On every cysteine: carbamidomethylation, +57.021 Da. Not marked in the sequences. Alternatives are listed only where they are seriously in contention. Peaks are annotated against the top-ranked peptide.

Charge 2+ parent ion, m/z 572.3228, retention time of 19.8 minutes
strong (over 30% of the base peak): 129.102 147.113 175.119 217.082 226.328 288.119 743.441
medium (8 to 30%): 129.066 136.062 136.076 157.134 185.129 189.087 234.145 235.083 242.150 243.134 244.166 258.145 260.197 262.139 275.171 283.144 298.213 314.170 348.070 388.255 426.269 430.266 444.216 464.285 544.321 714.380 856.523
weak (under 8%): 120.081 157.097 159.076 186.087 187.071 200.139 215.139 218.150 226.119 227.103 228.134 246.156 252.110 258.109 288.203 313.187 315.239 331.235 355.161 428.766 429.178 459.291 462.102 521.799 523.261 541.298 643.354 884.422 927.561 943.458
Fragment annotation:
y1-H2O 129.102
y1 147.113
a2 189.087
b2 217.082
y2 234.145
int. ALG 242.150
b3 288.119
y8^2 428.766
y4 430.266
y9^2 464.285
y10^2 521.799
y5-NH3 541.298
b7 714.380
y7 743.441
y8 856.523
y9 927.561
Call: TDALGKQPVSK
Confidence: almost certain
Competing matches: none
PTMs: none | Elemental formula: C49H86N14O17 | Theoretical neutral mass: 1142.6295 Da | Explained intensity: 44% | Bonds covered: 7 of 10 | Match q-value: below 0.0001 | Protein match: ATP synthase mitochondrial F1 complex assembly factor 1 (Predicted), isoform CRA_a (Atpaf1, A6JZ48) | Residues: 146-156

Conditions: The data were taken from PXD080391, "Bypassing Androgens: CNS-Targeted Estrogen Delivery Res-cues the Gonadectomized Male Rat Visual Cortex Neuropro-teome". Sample origin: Rattus norvegicus. Enzymatic digestion was performed using trypsin. Mass spectrometer: Orbitrap Exploris 480.